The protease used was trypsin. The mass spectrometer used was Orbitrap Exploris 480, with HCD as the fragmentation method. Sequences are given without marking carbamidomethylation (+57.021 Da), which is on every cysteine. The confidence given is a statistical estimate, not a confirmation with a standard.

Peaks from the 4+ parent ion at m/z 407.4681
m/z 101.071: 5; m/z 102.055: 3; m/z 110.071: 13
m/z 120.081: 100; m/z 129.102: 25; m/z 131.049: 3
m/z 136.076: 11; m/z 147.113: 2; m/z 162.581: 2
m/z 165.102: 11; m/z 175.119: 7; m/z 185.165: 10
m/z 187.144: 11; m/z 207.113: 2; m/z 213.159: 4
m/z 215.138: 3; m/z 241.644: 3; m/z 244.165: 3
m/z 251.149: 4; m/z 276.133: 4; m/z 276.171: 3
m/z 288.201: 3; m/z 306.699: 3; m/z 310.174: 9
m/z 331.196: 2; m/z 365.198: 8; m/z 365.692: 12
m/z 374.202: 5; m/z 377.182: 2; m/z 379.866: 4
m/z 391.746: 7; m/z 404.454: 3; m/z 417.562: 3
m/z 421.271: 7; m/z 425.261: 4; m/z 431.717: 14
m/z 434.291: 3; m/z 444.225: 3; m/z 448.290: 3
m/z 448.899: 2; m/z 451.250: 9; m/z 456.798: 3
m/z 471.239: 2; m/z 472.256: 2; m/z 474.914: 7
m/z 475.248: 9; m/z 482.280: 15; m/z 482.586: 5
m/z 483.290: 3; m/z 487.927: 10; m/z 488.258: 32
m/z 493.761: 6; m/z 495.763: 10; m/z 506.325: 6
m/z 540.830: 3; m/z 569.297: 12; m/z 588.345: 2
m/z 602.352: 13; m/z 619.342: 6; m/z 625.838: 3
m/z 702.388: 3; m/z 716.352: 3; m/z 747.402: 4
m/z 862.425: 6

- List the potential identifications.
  {"FQTLFKN(+0.98)QHGHLR": 0.98}

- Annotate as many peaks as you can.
  Q immonium 101.07
H immonium 110.07
F immonium 120.08
y1 175.12
internal TL-CO 187.14
internal TL 215.14
y4^2 241.64
internal HL 251.15
b2 276.13
internal FK 276.17
y2 288.20
y5^2 310.17
y6-NH3^2 365.69
y6^2 374.20
b3 377.18
y9^3 379.87
y10^3 417.56
y3 425.26
y7^2 431.72
y11^3 451.25
b4-H2O 472.26
y4 482.28
y8^2 495.76
y9^2 569.30
y5 619.34
y10^2 625.84
y6 747.40
y7 862.43

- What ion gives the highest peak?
  Identity of m/z 120.081: F immonium - the immonium ion of phenylalanine.

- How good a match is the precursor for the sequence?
  The mass error is +0.4 ppm, as the calculated m/z is 407.4679.

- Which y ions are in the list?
  y1, y2, y3, y4, y5, y6, y7, y8, y9, y10 and y11.